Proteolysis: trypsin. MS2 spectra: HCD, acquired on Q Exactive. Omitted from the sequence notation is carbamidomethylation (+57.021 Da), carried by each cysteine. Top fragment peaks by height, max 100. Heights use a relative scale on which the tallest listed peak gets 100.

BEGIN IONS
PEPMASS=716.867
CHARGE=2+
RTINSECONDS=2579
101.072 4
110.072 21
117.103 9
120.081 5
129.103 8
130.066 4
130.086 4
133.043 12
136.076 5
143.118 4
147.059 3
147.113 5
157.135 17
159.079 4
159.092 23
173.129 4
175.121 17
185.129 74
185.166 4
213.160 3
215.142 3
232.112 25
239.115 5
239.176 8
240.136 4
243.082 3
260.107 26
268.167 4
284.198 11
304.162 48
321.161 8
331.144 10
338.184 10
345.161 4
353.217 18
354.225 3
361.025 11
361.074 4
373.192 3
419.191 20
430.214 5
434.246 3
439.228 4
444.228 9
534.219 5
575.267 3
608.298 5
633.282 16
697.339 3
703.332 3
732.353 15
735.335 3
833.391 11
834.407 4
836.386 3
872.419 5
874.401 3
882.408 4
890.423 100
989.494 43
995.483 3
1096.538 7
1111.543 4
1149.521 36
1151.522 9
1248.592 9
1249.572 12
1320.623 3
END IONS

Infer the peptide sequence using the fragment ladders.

A neutral mass of 1431.719 Da follows from the precursor at m/z 716.867 with charge 2+.

y series (read from the C-terminus; start 19.018, water plus a proton):
y1 175.121: +156.103 = R
y2 304.162: +129.041 = E
y3 419.191: +115.029 = D
y4 534.219: +115.028 = D
y5 633.282: +99.063 = V
y6 732.353: +99.071 = V
y7 833.391: +101.038 = T
y8 890.423: +57.032 = G
y9 989.494: +99.071 = V
y10 1149.521: +160.027 = C(+57.02)
y11 1248.592: +99.071 = V
What remains between the final y ion and the whole peptide (MH+)? 184.13 = a gap consistent with A + L/I

b ladder (N-terminus first), start = proton (1.007):
b2 185.129: +184.122 = a gap consistent with A + L/I
b3 284.198: +99.069 = V
b4 444.228: +160.030 = C(+57.02)

These steps get as far as (184.122 Da)VCVGTVVDDER, leaving the gaps open.

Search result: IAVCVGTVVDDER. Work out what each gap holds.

184.122: IA, 184.121 by calculation
Peptide mass: 1431.703 Da (calculated).

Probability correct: 0.99
Interpreted peaks: 133.043 (imm(C(cam))) | 157.135 (a2+) | 175.121 (y1+) | 185.129 (b2+) | 232.112 (internal VC-CO) | 260.107 (internal VC) | 284.198 (b3+) | 304.162 (y2+) | 331.144 (internal AVC) | 419.191 (y3+) | 430.214 (internal AVCV) | 444.228 (b4+) | 534.219 (y4+) | 575.267 (y10++) | 633.282 (y5+) | 732.353 (y6+) | 833.391 (y7+) | 872.419 (y8-H2O+) | 890.423 (y8+) | 989.494 (y9+) | 1111.543 (b11-H2O+) | 1149.521 (y10+) | 1248.592 (y11+)